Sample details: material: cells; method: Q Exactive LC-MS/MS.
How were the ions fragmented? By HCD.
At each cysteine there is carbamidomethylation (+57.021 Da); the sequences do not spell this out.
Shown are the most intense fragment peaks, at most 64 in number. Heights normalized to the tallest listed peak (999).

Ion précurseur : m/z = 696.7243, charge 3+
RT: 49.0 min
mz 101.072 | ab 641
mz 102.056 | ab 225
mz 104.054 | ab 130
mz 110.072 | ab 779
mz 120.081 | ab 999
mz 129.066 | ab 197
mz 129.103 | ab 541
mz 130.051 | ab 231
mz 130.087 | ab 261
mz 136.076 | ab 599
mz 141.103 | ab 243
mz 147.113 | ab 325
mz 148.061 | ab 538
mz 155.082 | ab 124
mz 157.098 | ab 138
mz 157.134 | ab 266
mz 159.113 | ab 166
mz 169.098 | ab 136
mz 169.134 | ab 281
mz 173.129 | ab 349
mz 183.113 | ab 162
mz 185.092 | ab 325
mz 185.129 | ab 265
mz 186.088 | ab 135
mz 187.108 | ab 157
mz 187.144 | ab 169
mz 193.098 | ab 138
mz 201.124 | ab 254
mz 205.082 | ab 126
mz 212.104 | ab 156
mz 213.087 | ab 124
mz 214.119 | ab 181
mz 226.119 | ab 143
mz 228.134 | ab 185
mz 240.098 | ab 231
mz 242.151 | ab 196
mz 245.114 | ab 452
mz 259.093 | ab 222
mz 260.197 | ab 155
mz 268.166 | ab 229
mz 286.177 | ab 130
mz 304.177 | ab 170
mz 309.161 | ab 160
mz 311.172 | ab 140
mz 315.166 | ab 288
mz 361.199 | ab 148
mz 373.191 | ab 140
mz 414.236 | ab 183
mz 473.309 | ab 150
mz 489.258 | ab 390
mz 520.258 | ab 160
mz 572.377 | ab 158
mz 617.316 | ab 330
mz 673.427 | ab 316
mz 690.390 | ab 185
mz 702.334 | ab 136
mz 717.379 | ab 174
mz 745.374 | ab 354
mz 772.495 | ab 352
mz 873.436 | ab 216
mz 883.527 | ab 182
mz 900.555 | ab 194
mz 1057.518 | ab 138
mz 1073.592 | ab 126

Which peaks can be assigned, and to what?
147.11 y(1) +K
260.20 y(2) +I
473.31 y(4) +NV
572.38 y(5) +V
673.43 y(6) +T
772.50 y(7) +V
900.56 y(8) +Q
304.18 b(2) +RF
361.20 b(3) +G
489.26 b(4) +Q
617.32 b(5) +Q
309.16 b(5) 2+
745.37 b(6) +Q
373.19 b(6) 2+
873.44 b(7) +Q
129.10 y(1)-H2O
130.09 y(1)-NH3
883.53 y(8)-NH3
1057.52 b(9)-H2O
717.38 a(6)
315.17 internal TVN
414.24 internal VTVN
101.07 immonium Q
120.08 immonium F

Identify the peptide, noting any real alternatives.
1. RFGQQQQTTLQVTVNVIK	near certain

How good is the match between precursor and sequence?
The expected m/z is 696.7235, making the error +1.1 ppm.

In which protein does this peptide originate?
Triple functional domain protein (TRIO, O75962), residues 712 to 729.